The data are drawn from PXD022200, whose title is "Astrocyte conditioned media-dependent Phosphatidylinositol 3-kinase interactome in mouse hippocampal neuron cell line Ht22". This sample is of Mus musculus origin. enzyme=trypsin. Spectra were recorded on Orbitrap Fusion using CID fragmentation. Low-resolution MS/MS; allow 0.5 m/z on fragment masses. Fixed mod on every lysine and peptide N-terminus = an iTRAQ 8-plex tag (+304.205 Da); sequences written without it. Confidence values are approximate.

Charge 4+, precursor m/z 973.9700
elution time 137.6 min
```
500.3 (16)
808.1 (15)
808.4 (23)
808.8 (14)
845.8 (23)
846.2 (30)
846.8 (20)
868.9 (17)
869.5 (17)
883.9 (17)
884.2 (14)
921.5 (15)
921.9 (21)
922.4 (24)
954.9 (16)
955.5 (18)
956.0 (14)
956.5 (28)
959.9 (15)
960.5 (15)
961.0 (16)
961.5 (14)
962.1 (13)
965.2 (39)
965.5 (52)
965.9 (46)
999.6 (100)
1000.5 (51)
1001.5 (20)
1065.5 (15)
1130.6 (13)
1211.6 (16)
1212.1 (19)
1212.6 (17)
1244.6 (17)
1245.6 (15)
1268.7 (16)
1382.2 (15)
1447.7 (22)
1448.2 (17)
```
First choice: ADNNFNKEQQNAFYEILN[Deamidated]MPNLNEEQR (confidence 0.40) or ADNNFNKEQQN[Deamidated]AFYEILNMPNLNEEQR (confidence 0.05) or ADNNFN[Deamidated]KEQQNAFYEILNMPNLNEEQR (confidence 0.05) or ADN[Deamidated]NFNKEQQNAFYEILNMPNLNEEQR (confidence 0.05)
These differ only in where the modification sits.
Measured neutral mass: 3891.851 Da
Fragment ions for the leading candidate: 999.6 = y8, 1000.5 = y8 13C, 1447.7 = b19++, 1211.6 = b15++, 500.3 = y8++, 1065.5 = b13++, 1382.2 = b18++, 1130.6 = y9